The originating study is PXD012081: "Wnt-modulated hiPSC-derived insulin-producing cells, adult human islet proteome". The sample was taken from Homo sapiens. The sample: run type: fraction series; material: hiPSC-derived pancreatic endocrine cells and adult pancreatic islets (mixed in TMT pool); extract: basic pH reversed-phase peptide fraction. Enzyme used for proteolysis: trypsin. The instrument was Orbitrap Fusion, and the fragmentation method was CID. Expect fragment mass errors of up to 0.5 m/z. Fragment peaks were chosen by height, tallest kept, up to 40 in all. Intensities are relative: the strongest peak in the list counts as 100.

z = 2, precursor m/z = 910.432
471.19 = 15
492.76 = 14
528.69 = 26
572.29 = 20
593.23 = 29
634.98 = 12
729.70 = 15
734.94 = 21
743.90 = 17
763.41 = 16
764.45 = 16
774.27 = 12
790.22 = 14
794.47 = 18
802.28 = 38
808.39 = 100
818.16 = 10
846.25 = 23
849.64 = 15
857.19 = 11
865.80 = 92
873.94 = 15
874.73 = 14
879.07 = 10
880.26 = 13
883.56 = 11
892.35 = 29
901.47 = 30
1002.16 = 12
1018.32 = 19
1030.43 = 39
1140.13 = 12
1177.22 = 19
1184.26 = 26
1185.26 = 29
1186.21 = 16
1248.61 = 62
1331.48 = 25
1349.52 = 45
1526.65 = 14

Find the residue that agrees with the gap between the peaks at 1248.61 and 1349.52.
Difference 100.91, in line with threonine (T) (residue mass 101.05).

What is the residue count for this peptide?
15 residues in total.

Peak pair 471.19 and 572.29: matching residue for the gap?
gap=101.10; residue=threonine (T); residue mass=101.05

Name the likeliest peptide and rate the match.
(+229.16)-VTGEADVEFATHEDA
Estimated confidence: 99%
Close rivals: none found

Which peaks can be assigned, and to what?
y4 (471.19), y5 (572.29), b12++ (743.90), a6 (774.27), y7 (790.22), b6 (802.28), b13++ (808.39), b14++ (865.80), y9 (1018.32), b8 (1030.43), b10 (1248.61), b11-H2O (1331.48), b11 (1349.52)

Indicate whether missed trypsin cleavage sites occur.
Missed cleavages: none.